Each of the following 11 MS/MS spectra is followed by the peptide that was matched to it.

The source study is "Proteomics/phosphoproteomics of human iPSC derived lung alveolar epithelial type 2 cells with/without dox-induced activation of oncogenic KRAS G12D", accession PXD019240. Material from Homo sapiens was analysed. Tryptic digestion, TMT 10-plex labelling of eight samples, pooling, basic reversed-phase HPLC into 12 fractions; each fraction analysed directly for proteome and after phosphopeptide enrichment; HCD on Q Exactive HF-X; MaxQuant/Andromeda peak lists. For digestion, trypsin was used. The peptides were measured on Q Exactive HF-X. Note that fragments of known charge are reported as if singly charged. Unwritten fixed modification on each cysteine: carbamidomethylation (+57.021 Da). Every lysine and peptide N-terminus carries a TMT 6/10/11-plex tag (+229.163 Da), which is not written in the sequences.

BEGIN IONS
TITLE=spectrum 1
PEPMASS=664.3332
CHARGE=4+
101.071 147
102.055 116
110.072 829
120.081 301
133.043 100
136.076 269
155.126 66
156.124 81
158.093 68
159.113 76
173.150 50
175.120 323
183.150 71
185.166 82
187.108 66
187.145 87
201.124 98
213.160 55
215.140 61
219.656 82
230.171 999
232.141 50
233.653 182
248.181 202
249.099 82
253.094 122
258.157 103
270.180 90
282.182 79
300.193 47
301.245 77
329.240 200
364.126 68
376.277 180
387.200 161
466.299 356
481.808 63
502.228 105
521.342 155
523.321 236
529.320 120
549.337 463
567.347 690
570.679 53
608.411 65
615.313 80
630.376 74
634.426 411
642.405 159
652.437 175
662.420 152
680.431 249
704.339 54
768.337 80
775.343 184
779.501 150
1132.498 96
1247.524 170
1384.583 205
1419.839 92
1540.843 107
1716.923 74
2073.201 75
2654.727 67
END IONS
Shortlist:
1) VHTIVISVQHDEEVCLDEM[Oxidation]R (prob. 0.90)
PTMs: oxidation on M19 | Bonds covered: 7 of 19 | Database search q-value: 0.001 | Order not shown by the fragments: I6-E13, V14-M19
Peaks accounted for:
101.07 imm(Q)
102.06 imm(E)
110.07 imm(H)
133.04 imm(C(cam))
158.09 y1-NH3
175.12 y1
230.17 whole tag
233.65 b2²⁺
258.16 y2-CH4SO
282.18 internal VIS-H2O
300.19 internal VIS
301.25 a1
329.24 b1
387.20 y3-CH4SO
466.30 b2
502.23 y4-CH4SO
549.34 b3-H2O
567.35 b3
615.31 y5-CH4SO
652.44 a4
662.42 b4-H2O
680.43 b4
775.34 y6-CH4SO
779.50 b5
1132.50 y9-CH4SO
1247.52 y10-CH4SO
1384.58 y11-CH4SO
1716.92 b13

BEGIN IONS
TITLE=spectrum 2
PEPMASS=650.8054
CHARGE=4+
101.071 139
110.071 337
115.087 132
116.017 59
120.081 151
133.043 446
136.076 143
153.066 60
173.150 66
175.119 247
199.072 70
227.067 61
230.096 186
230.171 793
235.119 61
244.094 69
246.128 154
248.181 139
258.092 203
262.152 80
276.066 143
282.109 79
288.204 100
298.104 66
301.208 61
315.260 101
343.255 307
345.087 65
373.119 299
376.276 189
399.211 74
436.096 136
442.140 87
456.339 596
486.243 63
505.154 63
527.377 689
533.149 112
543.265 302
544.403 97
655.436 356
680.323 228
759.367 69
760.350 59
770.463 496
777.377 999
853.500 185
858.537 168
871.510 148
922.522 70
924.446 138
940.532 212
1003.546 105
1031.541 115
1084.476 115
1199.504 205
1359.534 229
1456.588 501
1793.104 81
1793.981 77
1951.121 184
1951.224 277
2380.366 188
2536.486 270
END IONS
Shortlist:
1) LLAQDTCLPCDCFPHGSHSR (prob. 0.99)
PTMs: only the fixed ones | Bonds covered: 19 of 19 | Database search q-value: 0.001 | Order not shown by the fragments: none
Peaks accounted for:
101.07 imm(Q)
110.07 imm(H)
120.08 imm(F)
133.04 imm(C(cam))
175.12 y1
230.10 internal PC-CO
230.17 whole tag
235.12 internal PH
244.09 internal QD
258.09 internal PC
262.15 y2
276.07 internal CD
315.26 a1
343.26 b1
373.12 internal PCD
399.21 y3
436.10 internal CDC
456.34 b2
486.24 y4
527.38 b3
533.15 internal PCDC
543.27 y5
655.44 b4
680.32 y6
759.37 y7-H2O
760.35 y7-NH3
770.46 b5
777.38 y7
853.50 b6-H2O
871.51 b6
924.45 y8
1003.55 a7
1031.54 b7
1084.48 y9
1199.50 y10
1359.53 y11
1456.59 y12

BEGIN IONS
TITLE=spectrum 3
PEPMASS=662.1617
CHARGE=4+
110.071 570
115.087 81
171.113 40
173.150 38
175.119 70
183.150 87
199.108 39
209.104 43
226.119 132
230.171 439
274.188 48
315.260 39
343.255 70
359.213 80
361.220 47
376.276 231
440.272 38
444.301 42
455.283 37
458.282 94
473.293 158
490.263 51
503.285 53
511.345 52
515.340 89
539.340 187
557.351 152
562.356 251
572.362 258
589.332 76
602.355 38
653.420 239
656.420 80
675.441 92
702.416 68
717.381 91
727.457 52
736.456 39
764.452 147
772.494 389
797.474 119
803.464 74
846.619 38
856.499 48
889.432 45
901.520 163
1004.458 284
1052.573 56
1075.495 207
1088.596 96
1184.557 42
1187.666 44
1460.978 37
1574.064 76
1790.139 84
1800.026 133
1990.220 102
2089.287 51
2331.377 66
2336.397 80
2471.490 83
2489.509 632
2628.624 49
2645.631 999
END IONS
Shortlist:
1) EVVVAESELQKELKK (prob. 0.99)
PTMs: only the fixed ones | Bonds covered: 10 of 14 | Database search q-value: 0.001 | Order not shown by the fragments: S7-E8, Q10-E12, L13-K14
Peaks accounted for:
230.17 whole tag
359.21 b1
376.28 y1
440.27 b2-H2O
458.28 b2
539.34 b3-H2O
557.35 b3
656.42 b4
727.46 b5
846.62 y3
856.50 b6
1460.98 y6
1574.06 y7
1790.14 y9
1800.03 b12
1990.22 y11
2089.29 y12
2645.63 prec

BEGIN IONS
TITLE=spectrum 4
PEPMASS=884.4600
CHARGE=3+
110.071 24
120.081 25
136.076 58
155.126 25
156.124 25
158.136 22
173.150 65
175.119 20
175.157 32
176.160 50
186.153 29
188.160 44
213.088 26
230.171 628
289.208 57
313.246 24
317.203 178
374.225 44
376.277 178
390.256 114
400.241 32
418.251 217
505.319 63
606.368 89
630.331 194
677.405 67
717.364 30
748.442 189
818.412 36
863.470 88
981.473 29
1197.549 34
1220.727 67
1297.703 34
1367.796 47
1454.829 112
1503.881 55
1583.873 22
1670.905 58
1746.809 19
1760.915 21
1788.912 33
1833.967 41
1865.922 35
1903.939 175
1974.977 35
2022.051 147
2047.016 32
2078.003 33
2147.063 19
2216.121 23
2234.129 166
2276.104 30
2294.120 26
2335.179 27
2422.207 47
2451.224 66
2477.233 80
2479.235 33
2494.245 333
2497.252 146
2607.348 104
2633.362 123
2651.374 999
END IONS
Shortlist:
1) STPDSTYSESFKDAATEK (prob. 0.99)
PTMs: only the fixed ones | Bonds covered: 16 of 17 | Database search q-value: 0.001 | Order not shown by the fragments: P3-D4
Peaks accounted for:
120.08 imm(F)
136.08 imm(Y)
213.09 internal PD
230.17 whole tag
289.21 a1
317.20 b1
376.28 y1
390.26 a2
400.24 b2-H2O
418.25 b2
505.32 y2
606.37 y3
630.33 b4
677.41 y4
717.36 b5
748.44 y5
818.41 b6
863.47 y6
981.47 b7
1197.55 b9
1220.73 y7
1367.80 y8
1454.83 y9
1583.87 y10
1670.91 y11
1760.92 a12
1788.91 b12
1833.97 y12
1903.94 b13
1974.98 b14
2022.05 y14
2147.06 b16
2216.12 y16-H2O
2234.13 y16
2276.10 b17
2335.18 y17
2651.37 prec

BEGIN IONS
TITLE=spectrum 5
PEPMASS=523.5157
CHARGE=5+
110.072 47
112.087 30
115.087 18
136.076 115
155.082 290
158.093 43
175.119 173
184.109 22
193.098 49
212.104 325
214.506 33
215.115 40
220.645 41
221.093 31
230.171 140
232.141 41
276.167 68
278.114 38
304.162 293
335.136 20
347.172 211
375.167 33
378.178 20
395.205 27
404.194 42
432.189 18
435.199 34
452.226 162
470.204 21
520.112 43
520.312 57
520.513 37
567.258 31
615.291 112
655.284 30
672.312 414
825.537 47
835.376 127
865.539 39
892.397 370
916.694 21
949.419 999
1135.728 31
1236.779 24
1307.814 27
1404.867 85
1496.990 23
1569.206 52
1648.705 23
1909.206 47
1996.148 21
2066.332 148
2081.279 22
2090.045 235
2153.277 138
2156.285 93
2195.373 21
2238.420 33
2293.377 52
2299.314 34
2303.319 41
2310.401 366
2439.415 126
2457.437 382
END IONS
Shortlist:
1) KKPLGERPKDEDER (prob. 0.90)
PTMs: only the fixed ones | Bonds covered: 5 of 13 | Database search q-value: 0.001 | Order not shown by the fragments: K1-R7, P8-D10
Peaks accounted for:
112.09 imm(R-NH3)
158.09 y1-NH3
175.12 y1
230.17 whole tag
304.16 y2
520.11 prec-NH3⁵⁺
520.31 prec-NH3⁵⁺+i
520.51 prec-NH3⁵⁺+2i
916.69 a2
1496.99 b7
2066.33 b10
2195.37 b11
2293.38 b12-NH3
2310.40 b12

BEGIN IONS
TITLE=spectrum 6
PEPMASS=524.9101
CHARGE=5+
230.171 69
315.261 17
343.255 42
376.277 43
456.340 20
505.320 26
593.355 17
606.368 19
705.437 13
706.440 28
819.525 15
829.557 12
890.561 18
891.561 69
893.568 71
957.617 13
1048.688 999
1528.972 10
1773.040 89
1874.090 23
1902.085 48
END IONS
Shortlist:
1) KIEQVDKEDEITEK (prob. 0.99)
PTMs: only the fixed ones | Bonds covered: 8 of 13 | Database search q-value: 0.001 | Order not shown by the fragments: K1-E3, V5-K7, E8-D9
Peaks accounted for:
230.17 whole tag
376.28 y1
505.32 y2
606.37 y3
829.56 b3
957.62 b4
1528.97 b7
1773.04 b9
1874.09 a10
1902.09 b10

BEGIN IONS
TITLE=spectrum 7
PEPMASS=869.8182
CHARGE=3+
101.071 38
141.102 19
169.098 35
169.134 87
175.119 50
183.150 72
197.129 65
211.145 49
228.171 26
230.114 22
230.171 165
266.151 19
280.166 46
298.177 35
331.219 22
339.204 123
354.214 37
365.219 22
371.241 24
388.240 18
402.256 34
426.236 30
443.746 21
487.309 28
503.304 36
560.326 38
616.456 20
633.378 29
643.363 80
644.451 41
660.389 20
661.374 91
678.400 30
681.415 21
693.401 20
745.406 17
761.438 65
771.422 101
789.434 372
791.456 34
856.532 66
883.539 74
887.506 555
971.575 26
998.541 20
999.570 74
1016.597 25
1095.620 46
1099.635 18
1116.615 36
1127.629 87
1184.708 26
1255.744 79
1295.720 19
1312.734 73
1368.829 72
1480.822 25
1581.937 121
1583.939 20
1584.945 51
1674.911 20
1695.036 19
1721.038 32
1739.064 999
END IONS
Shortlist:
1) TATGTQPLQPAPVTQPPKEST (prob. 0.99)
PTMs: only the fixed ones | Bonds covered: 12 of 20 | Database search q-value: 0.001 | Order not shown by the fragments: P7-L8, P10-A11, P12-V13, T14-Q15, K18-T21
Peaks accounted for:
101.07 imm(Q)
230.11 internal ATG
230.17 whole tag
266.15 internal PAP
280.17 internal PVT-H2O
298.18 internal PVT
331.22 b1
339.20 internal QPL
365.22 internal PAPV
402.26 b2
426.24 internal PVTQ
503.30 b3
560.33 b4
633.38 a5
643.36 b5-H2O
661.37 b5
681.42 internal PPKE
693.40 y4
761.44 a6
771.42 b6-H2O
789.43 b6
887.51 y6
971.58 a8
998.54 y7-NH3
999.57 b8
1099.64 a9
1116.62 y8
1127.63 b9
1295.72 b11
1312.73 y10
1480.82 y12

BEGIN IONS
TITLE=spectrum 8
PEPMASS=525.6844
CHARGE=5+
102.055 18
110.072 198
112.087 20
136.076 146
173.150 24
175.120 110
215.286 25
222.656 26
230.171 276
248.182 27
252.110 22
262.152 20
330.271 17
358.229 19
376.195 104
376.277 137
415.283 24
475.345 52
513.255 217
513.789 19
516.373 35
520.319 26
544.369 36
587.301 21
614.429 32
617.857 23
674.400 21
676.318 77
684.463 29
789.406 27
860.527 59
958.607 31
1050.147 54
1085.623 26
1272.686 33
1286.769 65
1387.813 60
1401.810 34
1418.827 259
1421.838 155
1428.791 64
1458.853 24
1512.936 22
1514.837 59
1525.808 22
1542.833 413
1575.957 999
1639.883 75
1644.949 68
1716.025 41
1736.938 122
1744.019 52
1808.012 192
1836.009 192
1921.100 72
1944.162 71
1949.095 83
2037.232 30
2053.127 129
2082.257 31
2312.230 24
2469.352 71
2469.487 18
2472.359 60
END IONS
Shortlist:
1) SGEKPEADRNPPVLYHNSR (prob. 0.99)
PTMs: only the fixed ones | Bonds covered: 12 of 18 | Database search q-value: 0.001 | Order not shown by the fragments: S1-K4, P5-D8
Peaks accounted for:
102.06 imm(E)
110.07 imm(H)
112.09 imm(R-NH3)
136.08 imm(Y)
175.12 y1
230.17 whole tag
262.15 y2
376.20 y3
513.26 y4
676.32 y5
789.41 y6
860.53 b4
1272.69 b8
1428.79 b9
1514.84 a10
1525.81 b10-NH3
1542.83 b10
1639.88 b11
1736.94 b12
1808.01 a13
1836.01 b13
1921.10 a14
1949.10 b14

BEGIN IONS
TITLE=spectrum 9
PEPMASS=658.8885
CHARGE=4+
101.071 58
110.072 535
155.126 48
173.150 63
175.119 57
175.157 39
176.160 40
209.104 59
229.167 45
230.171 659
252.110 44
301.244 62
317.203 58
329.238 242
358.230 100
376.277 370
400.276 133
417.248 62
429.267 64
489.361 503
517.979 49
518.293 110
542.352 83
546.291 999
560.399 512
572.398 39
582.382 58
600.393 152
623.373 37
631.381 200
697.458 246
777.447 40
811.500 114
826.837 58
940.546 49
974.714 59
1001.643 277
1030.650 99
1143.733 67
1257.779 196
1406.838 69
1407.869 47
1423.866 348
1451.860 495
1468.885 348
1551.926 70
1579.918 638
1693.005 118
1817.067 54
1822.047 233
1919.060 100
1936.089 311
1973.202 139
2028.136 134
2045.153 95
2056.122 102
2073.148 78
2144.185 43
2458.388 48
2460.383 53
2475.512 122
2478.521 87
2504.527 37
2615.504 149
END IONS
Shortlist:
1) QAIMKLNGHQLENHALK (prob. 0.99)
PTMs: only the fixed ones | Bonds covered: 14 of 16 | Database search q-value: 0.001 | Order not shown by the fragments: M4-K5, G8-H9
Peaks accounted for:
101.07 imm(Q)
110.07 imm(H)
209.10 internal HA
230.17 whole tag
252.11 internal NH
358.23 b1
376.28 y1
429.27 b2
489.36 y2
542.35 b3
560.40 y3
697.46 y4
811.50 y5
940.55 y6
1030.65 b5
1143.73 b6
1257.78 b7
1423.87 a9
1451.86 b9
1551.93 a10
1579.92 b10
1693.01 b11
1822.05 b12
1919.06 b13-NH3
1936.09 b13
2045.15 a14
2056.12 b14-NH3
2073.15 b14
2144.19 b15

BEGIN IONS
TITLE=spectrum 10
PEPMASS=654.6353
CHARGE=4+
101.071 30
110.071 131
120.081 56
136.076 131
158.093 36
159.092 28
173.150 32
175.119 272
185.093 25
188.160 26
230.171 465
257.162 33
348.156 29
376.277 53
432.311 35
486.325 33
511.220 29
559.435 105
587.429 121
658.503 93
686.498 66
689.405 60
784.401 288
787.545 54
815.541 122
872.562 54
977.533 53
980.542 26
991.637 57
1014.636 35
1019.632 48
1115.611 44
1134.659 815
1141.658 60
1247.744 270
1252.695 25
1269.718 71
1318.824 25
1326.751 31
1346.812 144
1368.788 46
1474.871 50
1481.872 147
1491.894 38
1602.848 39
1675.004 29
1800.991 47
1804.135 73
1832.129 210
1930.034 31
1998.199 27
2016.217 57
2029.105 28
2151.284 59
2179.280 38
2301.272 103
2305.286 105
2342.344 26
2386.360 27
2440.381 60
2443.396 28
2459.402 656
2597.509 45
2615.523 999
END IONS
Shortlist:
1) KVEGFDLVQKPSYYVR (prob. 0.99)
PTMs: only the fixed ones | Bonds covered: 14 of 15 | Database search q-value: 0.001 | Order not shown by the fragments: P11-S12
Peaks accounted for:
101.07 imm(Q)
120.08 imm(F)
136.08 imm(Y)
158.09 y1-NH3
175.12 y1
185.09 internal PS
230.17 whole tag
257.16 y2-NH3
348.16 internal PSY
486.33 internal QK
511.22 internal PSYY
559.44 a1
587.43 b1
658.50 a2
686.50 b2
784.40 y6
787.55 a3
815.54 b3
872.56 b4
991.64 a5
1019.63 b5
1134.66 b6
1141.66 y7
1247.74 b7
1252.70 y8-NH3
1269.72 y8
1318.82 a8
1346.81 b8
1368.79 y9
1474.87 b9
1481.87 y10
1800.99 y13
1804.14 a10
1832.13 b10
1930.03 y14
1998.20 b12-H2O
2016.22 b12
2029.11 y15
2151.28 a13
2179.28 b13
2342.34 b14
2615.52 prec

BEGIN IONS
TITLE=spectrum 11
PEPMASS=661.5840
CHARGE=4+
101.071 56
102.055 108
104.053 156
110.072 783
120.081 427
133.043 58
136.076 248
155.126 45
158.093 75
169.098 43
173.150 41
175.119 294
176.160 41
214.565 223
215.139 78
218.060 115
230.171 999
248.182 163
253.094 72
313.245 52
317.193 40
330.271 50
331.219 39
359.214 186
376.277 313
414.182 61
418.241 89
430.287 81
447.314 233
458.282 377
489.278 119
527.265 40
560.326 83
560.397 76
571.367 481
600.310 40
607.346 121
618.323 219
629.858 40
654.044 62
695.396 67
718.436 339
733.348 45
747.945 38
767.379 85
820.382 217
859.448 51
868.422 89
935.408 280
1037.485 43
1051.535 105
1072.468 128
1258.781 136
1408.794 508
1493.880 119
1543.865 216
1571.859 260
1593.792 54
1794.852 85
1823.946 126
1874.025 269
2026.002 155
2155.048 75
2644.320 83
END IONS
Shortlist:
1) EVIFMSDKYHDSDEATAAR (prob. 0.99)
PTMs: only the fixed ones | Bonds covered: 16 of 18 | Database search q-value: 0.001 | Order not shown by the fragments: S6-D7
Peaks accounted for:
102.06 imm(E)
104.05 imm(M)
110.07 imm(H)
120.08 imm(F)
136.08 imm(Y)
158.09 y1-NH3
175.12 y1
230.17 whole tag
253.09 internal HD
317.19 y3
331.22 a1
359.21 b1
418.24 y4
430.29 a2
458.28 b2
489.28 y5
560.33 internal SDK
571.37 b3
600.31 y6-H2O
618.32 y6
718.44 b4
733.35 y7
820.38 y8
935.41 y9
1051.54 b7
1072.47 y10
1408.79 b8
1543.87 a9
1571.86 b9
1794.85 y14
1823.95 b11
2026.00 b13
2155.05 b14